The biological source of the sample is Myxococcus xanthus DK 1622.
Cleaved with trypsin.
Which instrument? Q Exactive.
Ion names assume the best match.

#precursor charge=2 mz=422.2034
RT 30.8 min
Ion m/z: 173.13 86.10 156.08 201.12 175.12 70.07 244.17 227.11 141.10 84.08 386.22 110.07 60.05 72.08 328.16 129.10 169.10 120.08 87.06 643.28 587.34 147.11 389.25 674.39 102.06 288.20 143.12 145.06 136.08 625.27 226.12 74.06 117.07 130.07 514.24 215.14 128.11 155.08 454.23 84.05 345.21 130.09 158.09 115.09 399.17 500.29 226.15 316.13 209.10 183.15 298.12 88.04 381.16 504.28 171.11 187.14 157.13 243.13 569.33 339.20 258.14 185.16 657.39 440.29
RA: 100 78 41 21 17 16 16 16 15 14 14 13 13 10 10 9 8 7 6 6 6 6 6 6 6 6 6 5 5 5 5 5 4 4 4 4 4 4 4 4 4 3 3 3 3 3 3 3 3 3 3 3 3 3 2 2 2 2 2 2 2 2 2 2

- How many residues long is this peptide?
  The peptide is 7 residues long.

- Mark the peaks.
  156.08 y1 | 227.11 y2 | 328.16 y3 | 514.24 y4 | 643.28 y5 | 201.12 b2 | 209.10 y2-H2O | 625.27 y5-H2O | 60.05 a1 | 173.13 a2 | 215.14 int(IE-CO) | 243.13 int(IE) | 298.12 int(EW-H2O) | 316.13 int(EW) | 74.06 imm(T) | 84.05 imm(E-H2O) | 86.10 imm(L/I) | 102.06 imm(E) | 110.07 imm(H)

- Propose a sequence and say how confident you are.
  SIEWTAH
Assignment confidence: firm, 99%

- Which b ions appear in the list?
  b2.

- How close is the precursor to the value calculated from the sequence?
  With a calculated m/z of 422.2034, the error comes to 0.0 ppm.

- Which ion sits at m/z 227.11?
  Assignment for m/z 227.11: y2, i.e. the last 2 residues (AH), charge 1+.

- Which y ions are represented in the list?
  y1, y2, y3, y4 and y5.